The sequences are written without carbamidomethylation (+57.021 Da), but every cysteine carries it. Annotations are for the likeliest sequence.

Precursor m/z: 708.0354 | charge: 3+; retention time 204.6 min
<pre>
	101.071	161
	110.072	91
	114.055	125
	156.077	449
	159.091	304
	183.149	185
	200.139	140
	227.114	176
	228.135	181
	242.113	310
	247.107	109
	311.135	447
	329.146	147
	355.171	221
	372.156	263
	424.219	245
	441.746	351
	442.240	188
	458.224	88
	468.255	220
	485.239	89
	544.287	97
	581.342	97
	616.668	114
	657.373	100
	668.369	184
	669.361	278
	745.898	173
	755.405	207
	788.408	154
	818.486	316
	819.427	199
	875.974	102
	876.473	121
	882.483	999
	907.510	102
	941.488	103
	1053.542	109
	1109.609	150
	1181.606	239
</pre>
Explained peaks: y(1) (156.077) | y(2) (227.114) | y(4) (355.171) | y(5) (468.255) | y(6) (581.342) | y(7) (668.369) | y(8) (755.405) | y(9) (941.488) | y(14)^2 (745.898) | y(15)^2 (819.427) | y(16)^2 (875.974) | y(17)^3 (616.668) | b(3) (372.156) | b(4) (485.239) | b(6) (788.408) | b(9) (1053.542) | b(10) (1181.606) | a(2) (247.107) | imm(Q) (101.071) | imm(H) (110.072) | imm(W) (159.091) | y(16)^2 13C (876.473)
Possible identities:
1. (-17.03)-QYPLFRPPAQWSSLLGAAH - 0.99
PTMs: cyclisation to pyroglutamate on the N-terminus
Chemical formula: C101H144N26O25
Calculated monoisotopic mass: 2121.0796 Da
Precursor error: +2.2 ppm
Matched intensity: 47%
Organism: Homo sapiens
Precursor neutral mass: 2121.084 Da
Order not fixed by the main ion series: Q1-Y2, P7-A9, G16-A17

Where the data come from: The material is from Homo sapiens. Conditions of this sample: material: prostate tissue, FFPE radical prostatectomy; extract: whole cell protein extract, FASP digest; method: super-SILAC spike-in, SAX fractionation, Q Exactive. Peptides were fragmented with HCD.